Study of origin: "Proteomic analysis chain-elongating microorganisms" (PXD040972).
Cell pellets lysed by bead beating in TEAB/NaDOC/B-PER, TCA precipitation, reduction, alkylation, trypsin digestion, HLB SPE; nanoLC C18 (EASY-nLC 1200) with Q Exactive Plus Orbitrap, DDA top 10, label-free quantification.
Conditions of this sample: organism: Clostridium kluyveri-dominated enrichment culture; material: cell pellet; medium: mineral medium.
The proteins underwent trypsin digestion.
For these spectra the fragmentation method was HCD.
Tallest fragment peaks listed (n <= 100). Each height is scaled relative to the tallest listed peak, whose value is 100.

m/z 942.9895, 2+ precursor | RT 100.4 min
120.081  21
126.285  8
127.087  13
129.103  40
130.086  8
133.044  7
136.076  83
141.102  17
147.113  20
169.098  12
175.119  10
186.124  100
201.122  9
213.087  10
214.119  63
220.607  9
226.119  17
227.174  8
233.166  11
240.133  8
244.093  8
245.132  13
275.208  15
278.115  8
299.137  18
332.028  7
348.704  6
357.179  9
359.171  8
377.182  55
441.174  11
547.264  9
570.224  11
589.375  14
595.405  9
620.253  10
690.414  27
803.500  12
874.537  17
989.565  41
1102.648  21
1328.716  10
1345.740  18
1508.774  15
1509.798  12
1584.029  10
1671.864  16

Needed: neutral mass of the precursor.
Taking the proton mass 1.00728 off the m/z and then multiplying by 2 gives 1883.964 Da.

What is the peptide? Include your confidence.
  NVYYNEIDALTNSIKK - near certain

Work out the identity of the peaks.
y1-H2O at 129.103; y1-NH3 at 130.086; imm Y at 136.076; y1 at 147.113; a2 at 186.124; b2 at 214.119; NE internal at 244.093; y2 at 275.208; YN internal at 278.115; NEI internal at 357.179; b3-H2O at 359.171; b3 at 377.182; YYNE internal at 570.224; y6 at 690.414; y7 at 803.500; y8 at 874.537; y9 at 989.565; y10 at 1102.648; y12-NH3 at 1328.716; y12 at 1345.740; y14 at 1671.864

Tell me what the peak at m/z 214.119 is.
It is b2 at m/z 214.119: the first 2 residues (NV), charge 1+.

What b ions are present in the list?
b2 and b3.

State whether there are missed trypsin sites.
1, C-terminal to K15.